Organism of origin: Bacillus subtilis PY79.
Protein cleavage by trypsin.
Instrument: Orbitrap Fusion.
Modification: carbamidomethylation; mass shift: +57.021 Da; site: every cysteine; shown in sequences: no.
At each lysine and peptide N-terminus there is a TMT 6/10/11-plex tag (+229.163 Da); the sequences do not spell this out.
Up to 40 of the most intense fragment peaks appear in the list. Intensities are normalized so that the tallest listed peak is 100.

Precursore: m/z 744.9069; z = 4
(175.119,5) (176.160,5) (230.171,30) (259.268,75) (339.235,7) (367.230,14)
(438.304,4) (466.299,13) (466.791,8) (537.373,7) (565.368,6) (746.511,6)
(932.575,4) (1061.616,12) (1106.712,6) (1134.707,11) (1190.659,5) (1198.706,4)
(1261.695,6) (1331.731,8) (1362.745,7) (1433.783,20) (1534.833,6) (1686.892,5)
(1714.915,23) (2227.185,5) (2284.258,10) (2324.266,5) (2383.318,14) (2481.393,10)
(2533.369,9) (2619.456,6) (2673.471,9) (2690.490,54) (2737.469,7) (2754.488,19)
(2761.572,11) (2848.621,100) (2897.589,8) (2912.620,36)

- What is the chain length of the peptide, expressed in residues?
  The peptide has 20 residues.

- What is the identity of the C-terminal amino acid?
  R, arginine.

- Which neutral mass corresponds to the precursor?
  Using (m/z − 1.00728) × 4, the mass is 2975.598 Da.

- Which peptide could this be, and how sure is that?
  HVVM(ox)EKPM(ox)TATAEEGETLKR, probability 99%

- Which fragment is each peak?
  175.12 (y1), 746.51 (y4), 932.58 (y6), 466.79 (y6(2+)), 1061.62 (y7), 1190.66 (y8), 1261.70 (y9), 1362.75 (y10), 1433.78 (y11), 1534.83 (y12), 367.23 (b1), 466.30 (b2), 565.37 (b3), 1198.71 (b6), 1714.92 (y14-64), 1134.71 (b6-64), 339.24 (a1), 438.30 (a2), 537.37 (a3), 230.17 (tag ion)